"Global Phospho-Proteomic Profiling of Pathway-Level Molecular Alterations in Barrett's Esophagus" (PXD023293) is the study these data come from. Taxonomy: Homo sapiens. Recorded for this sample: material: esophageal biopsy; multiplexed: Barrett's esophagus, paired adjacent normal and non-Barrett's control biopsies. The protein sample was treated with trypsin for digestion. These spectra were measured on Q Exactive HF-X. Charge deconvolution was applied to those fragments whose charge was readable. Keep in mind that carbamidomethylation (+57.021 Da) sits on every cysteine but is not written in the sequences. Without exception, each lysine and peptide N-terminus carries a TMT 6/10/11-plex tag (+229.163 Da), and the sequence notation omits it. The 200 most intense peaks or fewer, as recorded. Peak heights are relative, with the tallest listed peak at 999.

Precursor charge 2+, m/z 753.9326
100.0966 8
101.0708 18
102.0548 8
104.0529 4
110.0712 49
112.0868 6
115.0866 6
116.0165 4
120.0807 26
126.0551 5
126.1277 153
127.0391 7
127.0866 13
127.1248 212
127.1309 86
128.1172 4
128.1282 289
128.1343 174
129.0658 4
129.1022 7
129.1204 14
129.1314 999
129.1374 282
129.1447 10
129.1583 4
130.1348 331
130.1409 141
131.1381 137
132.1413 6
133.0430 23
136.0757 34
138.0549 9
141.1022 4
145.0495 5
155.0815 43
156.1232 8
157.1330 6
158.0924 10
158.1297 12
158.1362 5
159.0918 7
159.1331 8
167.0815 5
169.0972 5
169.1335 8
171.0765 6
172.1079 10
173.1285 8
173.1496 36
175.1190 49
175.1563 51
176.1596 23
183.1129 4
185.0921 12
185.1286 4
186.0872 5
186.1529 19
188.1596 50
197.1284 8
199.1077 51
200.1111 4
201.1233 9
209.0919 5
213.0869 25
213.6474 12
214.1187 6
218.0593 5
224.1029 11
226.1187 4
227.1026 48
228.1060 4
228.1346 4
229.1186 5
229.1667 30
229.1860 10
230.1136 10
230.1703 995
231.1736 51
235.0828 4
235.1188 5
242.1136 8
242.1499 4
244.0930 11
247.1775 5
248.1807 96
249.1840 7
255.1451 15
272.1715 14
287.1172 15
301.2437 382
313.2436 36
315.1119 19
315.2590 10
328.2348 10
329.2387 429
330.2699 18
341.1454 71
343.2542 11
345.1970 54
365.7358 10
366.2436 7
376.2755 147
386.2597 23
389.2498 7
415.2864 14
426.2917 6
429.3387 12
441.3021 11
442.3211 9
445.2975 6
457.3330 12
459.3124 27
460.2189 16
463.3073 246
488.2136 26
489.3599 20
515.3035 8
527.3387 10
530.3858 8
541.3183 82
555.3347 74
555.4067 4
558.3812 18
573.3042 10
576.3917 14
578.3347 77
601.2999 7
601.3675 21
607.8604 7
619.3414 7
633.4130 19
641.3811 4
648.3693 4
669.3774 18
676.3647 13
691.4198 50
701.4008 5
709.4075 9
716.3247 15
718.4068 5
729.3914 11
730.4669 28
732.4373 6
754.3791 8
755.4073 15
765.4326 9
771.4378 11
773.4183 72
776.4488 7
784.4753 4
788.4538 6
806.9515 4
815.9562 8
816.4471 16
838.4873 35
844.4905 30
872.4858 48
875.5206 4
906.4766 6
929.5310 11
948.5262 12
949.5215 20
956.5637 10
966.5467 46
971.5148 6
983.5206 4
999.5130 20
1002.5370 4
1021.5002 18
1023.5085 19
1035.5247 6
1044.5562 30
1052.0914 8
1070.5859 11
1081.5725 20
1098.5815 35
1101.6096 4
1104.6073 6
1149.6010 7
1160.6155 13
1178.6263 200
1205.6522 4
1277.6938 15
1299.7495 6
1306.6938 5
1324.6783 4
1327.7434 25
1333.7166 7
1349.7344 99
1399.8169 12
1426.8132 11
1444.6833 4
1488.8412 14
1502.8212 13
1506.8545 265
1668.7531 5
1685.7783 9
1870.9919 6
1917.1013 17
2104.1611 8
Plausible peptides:
1) VPDQFLDSK (confidence 0.99)
Monoisotopic mass: 1505.8495 Da | Backbone bonds with an ion: 8 of 8 | Stretches of unproven order: none
Assigned peaks:
mz,ion
101.0708,Q immonium
120.0807,F immonium
126.1277,reporter ion
127.1248,reporter ion
127.1309,reporter ion
128.1282,reporter ion
128.1343,reporter ion
129.1314,reporter ion
129.1374,reporter ion
129.1447,reporter ion
130.1348,reporter ion
130.1409,reporter ion
131.1381,reporter ion
132.1413,reporter ion 13C
230.1703,tag ion
231.1736,tag ion 13C
301.2437,a1
329.2387,b1
341.1454,internal-PDQ
376.2755,y1
426.2917,b2
445.2975,y2-H2O
463.3073,y2
488.2136,internal-PDQF
541.3183,b3
578.3347,y3
601.2999,internal-PDQFL
641.3811,a4
669.3774,b4
691.4198,y4
716.3247,internal-PDQFLD
788.4538,a5
816.4471,b5
838.4873,y5
929.5310,b6
949.5215,y6-NH3
966.5467,y6
1044.5562,b7
1081.5725,y7
1160.6155,y8-H2O
1178.6263,y8
1506.8545,precursor